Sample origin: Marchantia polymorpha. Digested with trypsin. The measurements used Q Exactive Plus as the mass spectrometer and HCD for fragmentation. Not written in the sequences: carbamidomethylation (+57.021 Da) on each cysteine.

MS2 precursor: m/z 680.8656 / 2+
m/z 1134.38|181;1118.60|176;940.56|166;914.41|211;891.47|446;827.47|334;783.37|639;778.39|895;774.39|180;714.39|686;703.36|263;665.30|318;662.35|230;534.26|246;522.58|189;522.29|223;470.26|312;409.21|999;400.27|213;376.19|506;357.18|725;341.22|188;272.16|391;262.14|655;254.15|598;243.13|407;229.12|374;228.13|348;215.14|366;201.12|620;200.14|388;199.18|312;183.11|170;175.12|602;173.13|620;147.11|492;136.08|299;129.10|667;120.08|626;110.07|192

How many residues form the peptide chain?
It contains 11 residues.

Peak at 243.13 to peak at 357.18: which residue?
gap=114.05; residue=asparagine (N); residue mass=114.04

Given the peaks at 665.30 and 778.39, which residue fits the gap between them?
For a gap of 113.09, the match is leucine or isoleucine (L/I), with residue mass 113.08.

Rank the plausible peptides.
  LENLILNM[Oxidation]QTR | high, 99%

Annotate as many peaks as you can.
y1: 175.12
a2: 215.14
b2: 243.13
internal NLI: 341.22
b3: 357.18
b4: 470.26
y5: 665.30
y6-64: 714.39
y6: 778.39
y7-64: 827.47
y7: 891.47
y8-64: 940.56
y9: 1118.60

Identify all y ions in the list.
y1, y5, y6, y7 and y9.

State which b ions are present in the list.
b2, b3 and b4.

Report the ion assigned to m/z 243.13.
The peak at m/z 243.13 is the ion b2, which here means the first 2 residues (LE), charge 1+.